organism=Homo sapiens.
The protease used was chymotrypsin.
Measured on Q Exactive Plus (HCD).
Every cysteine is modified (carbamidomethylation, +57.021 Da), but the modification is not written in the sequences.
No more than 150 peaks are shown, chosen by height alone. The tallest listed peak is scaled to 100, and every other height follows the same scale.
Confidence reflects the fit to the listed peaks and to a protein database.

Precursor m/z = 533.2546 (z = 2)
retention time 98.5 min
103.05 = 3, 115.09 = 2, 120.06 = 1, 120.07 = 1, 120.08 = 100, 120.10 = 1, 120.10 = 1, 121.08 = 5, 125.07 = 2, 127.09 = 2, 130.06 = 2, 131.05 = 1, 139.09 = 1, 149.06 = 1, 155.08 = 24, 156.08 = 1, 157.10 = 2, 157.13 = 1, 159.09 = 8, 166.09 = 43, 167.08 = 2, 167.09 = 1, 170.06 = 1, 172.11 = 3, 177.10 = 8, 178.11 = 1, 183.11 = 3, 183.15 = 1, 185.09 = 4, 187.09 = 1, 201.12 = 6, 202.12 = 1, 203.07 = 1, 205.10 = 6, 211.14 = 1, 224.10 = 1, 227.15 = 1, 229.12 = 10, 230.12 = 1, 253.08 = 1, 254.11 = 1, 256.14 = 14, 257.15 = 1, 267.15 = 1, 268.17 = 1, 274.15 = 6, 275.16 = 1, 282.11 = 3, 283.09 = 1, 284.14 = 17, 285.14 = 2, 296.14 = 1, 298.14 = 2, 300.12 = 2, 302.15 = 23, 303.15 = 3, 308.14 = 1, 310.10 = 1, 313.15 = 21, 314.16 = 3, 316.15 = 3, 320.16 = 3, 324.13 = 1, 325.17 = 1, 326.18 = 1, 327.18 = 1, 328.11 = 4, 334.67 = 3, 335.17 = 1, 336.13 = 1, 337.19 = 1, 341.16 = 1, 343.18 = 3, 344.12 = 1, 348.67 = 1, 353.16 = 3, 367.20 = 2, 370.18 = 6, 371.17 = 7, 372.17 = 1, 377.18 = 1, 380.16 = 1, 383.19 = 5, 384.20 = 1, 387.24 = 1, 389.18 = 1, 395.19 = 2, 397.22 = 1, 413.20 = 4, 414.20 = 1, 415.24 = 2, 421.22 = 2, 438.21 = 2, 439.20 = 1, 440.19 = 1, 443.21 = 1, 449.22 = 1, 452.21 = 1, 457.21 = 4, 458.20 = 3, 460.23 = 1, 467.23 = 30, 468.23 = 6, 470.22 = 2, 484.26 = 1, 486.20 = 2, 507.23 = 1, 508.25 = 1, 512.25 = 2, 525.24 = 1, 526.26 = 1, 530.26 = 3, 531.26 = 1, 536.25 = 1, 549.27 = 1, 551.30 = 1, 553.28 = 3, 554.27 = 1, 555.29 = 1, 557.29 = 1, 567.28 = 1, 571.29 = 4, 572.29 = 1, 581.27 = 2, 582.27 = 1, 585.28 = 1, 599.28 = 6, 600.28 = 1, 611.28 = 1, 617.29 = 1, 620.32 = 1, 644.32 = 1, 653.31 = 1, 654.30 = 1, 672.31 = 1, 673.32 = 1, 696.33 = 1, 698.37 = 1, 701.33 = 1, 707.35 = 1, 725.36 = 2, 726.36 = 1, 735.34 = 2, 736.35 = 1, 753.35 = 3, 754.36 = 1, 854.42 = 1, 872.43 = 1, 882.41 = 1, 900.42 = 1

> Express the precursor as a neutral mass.
Using (m/z − 1.00728) × 2, the mass is 1064.495 Da.

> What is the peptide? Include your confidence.
LDSPWPGFF
How sure: 0.99
Other possibilities: nothing close

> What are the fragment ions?
imm F 120.08, imm F isotope 121.08, int. PG-CO 127.09, int. PG 155.08, int. PG isotope 156.08, int. SP-CO 157.10, imm W 159.09, y1 166.09, int. SP-H2O 167.08, y1 isotope 167.09, int. GF-CO 177.10, int. GF-CO isotope 178.11, int. SP 185.09, a2 201.12, int. DS 203.07, int. GF 205.10, b2 229.12, b2 isotope 230.12, int. PW-CO 256.14, int. PW-CO isotope 257.15, int. DSP-H2O 282.11, int. PW 284.14, int. PW isotope 285.14, b3-H2O 298.14, int. DSP 300.12, int. PGF 302.15, int. PGF isotope 303.15, y2 313.15, y2 isotope 314.16, b3 316.15, int. WPG 341.16, int. SPW-H2O 353.16, y3 370.18, int. SPW 371.17, int. SPW isotope 372.17, b4-H2O 395.19, b4 413.20, b4 isotope 414.20, int. PWPG 438.21, y4-H2O 449.22, y4 467.23, y4 isotope 468.23, int. DSPW 486.20, a5 571.29, a5 isotope 572.29, b5-H2O 581.27, b5-H2O isotope 582.27, int. PWPGF 585.28, b5 599.28, b5 isotope 600.28, y5 653.31, y5 isotope 654.30, b6 696.33, a7 725.36, a7 isotope 726.36, b7-H2O 735.34, b7-H2O isotope 736.35, b7 753.35, b7 isotope 754.36, a8 872.43, b8-H2O 882.41, b8 900.42

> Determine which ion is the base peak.
For m/z 120.08, the assignment is imm F: the immonium ion of phenylalanine.